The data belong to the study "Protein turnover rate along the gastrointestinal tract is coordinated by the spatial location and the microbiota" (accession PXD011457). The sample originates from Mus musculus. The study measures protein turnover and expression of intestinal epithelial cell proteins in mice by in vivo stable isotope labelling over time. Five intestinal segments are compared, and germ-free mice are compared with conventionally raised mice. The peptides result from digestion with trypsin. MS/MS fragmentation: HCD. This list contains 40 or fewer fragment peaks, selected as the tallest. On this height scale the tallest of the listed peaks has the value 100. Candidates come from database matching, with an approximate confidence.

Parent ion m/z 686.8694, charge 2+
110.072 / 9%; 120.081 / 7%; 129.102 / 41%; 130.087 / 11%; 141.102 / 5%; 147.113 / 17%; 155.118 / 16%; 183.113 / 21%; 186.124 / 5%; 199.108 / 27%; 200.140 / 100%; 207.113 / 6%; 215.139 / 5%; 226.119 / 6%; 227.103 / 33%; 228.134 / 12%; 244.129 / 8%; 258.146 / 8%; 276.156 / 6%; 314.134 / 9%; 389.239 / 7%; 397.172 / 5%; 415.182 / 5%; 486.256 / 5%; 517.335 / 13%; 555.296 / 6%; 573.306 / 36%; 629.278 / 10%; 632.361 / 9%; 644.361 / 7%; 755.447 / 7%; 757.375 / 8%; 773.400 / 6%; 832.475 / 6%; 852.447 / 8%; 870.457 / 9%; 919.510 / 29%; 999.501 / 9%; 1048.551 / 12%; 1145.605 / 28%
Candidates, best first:
1. NLPESTVDKLEK: 99%
Molecular formula: C59H101N15O22
Monoisotopic mass: 1371.7246 Da
Share of listed intensity explained: 75%
Cleavages seen: 9 of 11
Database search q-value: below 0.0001
Organism: Mus musculus
Neutral mass: 1371.724 Da
Fragment annotation: 200.140 = a(2), 129.102 = y(1)-18, 573.306 = y(10)^2, 227.103 = internal-PE, 919.510 = y(8), 1145.605 = y(10), 199.108 = internal-PE-28, 147.113 = y(1), 517.335 = y(4), 228.134 = b(2), 1048.551 = y(9), 130.087 = y(1)-17, 629.278 = internal-PESTVD, 632.361 = y(5), 314.134 = internal-PES, 244.129 = internal-DK, 258.146 = y(2)-18, 389.239 = y(3), 832.475 = y(7), 276.156 = y(2), 486.256 = internal-DKLE, 415.182 = internal-PEST